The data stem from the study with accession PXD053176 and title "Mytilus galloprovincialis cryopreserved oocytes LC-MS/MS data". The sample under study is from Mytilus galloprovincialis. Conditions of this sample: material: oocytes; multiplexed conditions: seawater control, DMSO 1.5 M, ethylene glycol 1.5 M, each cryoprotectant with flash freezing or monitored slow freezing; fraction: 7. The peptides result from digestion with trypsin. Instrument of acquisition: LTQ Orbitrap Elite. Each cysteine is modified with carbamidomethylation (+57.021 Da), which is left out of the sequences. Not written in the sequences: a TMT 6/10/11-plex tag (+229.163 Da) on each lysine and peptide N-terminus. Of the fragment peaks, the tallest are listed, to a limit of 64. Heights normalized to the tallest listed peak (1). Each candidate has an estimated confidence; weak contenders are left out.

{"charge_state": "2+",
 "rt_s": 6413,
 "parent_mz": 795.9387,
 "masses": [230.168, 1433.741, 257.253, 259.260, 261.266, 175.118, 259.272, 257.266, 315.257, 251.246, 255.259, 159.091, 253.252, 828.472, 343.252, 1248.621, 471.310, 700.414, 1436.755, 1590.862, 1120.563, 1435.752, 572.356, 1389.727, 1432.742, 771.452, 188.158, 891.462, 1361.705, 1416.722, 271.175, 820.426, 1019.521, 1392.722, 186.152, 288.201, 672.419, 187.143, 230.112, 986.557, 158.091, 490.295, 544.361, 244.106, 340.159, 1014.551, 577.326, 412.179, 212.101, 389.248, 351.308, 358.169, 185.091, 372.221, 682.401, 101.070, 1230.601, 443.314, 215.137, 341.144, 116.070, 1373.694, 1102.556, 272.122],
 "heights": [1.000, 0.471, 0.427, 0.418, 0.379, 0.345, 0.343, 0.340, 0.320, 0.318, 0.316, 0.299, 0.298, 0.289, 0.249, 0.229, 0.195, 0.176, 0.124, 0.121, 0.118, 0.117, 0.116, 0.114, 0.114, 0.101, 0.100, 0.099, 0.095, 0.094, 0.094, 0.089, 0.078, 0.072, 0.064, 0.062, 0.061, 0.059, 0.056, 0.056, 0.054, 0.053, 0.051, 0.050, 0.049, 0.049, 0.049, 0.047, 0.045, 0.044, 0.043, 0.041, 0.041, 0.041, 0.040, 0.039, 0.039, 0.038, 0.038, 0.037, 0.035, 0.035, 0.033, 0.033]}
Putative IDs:
1. IQTQAGWSTTLR (confidence 99%)
Elemental formula: C67[13C]4H116N19[15N]O21
Theoretical neutral mass: 1589.8728 Da
Error: -6.3 ppm
Cleavages seen: 11 of 11
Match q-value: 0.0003
Protein: Solute carrier family 25 (Mitochondrial phosphate transporter), member 3 (MGAL_10B006256, A0A8B6FIW7)
Protein positions: 216-227
Residues the ladder does not order: none
Fragment annotation: 230.168 = tag ion | 175.118 = y1 | 315.257 = a1 | 159.091 = immonium W | 828.472 = b6 | 343.252 = b1 | 1248.621 = y11 | 471.310 = b2 | 700.414 = b4 | 1590.862 = precursor | 1120.563 = y10 | 572.356 = b3 | 771.452 = b5 | 891.462 = y8 | 271.175 = y2-NH3 | 820.426 = y7 | 1019.521 = y9 | 288.201 = y2 | 672.419 = a4 | 986.557 = a7 | 158.091 = y1-NH3 | 490.295 = y4 | 544.361 = a3 | 340.159 = QTQ-H2O internal | 1014.551 = b7 | 577.326 = y5 | 389.248 = y3 | 358.169 = QTQ internal | 372.221 = y3-NH3 | 682.401 = b4-H2O | 101.070 = immonium Q | 443.314 = a2 | 1102.556 = y10-H2O